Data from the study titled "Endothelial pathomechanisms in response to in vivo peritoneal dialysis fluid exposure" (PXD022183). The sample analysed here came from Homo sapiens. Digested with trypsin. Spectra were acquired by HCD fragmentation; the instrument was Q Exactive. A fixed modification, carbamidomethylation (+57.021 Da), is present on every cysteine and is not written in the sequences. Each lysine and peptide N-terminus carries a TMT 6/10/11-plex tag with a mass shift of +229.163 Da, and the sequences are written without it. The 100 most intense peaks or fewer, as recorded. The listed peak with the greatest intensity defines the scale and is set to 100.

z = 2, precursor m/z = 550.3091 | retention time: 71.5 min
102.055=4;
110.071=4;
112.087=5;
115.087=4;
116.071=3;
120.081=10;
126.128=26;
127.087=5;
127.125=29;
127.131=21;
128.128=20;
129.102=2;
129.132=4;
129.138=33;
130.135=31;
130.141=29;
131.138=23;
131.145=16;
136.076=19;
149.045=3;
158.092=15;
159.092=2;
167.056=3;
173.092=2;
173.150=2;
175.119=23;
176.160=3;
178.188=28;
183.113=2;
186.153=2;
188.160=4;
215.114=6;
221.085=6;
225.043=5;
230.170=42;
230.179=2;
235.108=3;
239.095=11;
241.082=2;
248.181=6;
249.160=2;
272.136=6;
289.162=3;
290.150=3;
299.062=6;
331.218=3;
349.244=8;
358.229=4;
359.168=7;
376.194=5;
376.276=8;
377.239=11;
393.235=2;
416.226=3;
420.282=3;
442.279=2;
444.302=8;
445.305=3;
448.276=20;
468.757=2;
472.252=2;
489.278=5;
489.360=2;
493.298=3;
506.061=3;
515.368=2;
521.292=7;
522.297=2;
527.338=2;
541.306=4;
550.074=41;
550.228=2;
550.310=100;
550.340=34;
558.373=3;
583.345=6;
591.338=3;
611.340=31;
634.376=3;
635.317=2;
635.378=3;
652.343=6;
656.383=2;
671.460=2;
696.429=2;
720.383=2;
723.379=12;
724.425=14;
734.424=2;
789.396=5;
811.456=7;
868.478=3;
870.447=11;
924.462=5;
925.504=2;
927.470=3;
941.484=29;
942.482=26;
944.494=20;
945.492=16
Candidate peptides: {"FAYLSGGR": "firm"}
PTMs: only the fixed ones; Chemical formula: C48[13C]4H79N12[15N]O13; Intensity explained: 62%; Cleavages seen: 7 of 7; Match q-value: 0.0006; Protein: Guanine nucleotide exchange factor DBS (MCF2L, O15068); Residues: 80-87; Residues the ladder does not order: none
Fragment annotation: {"112.087": "R-NH3 immonium", "120.081": "F immonium", "126.128": "tag reporter", "127.125": "tag reporter", "127.131": "tag reporter", "128.128": "tag reporter", "129.132": "tag reporter", "129.138": "tag reporter", "130.135": "tag reporter", "130.141": "tag reporter", "131.138": "tag reporter", "131.145": "tag reporter", "136.076": "Y immonium", "158.092": "y1-NH3", "175.119": "y1", "215.114": "y2-NH3", "230.170": "cleaved tag", "235.108": "int(AY)", "272.136": "y3-NH3", "289.162": "y3", "349.244": "a1", "359.168": "y4-NH3", "376.194": "y4", "377.239": "b1", "420.282": "a2", "448.276": "b2", "472.252": "y5-NH3", "489.278": "y5", "541.306": "p-H2O²⁺", "550.310": "p²⁺", "583.345": "a3", "611.340": "b3", "635.317": "y6-NH3", "652.343": "y6", "696.429": "a4", "723.379": "y7", "724.425": "b4", "811.456": "b5", "868.478": "b6", "925.504": "b7"}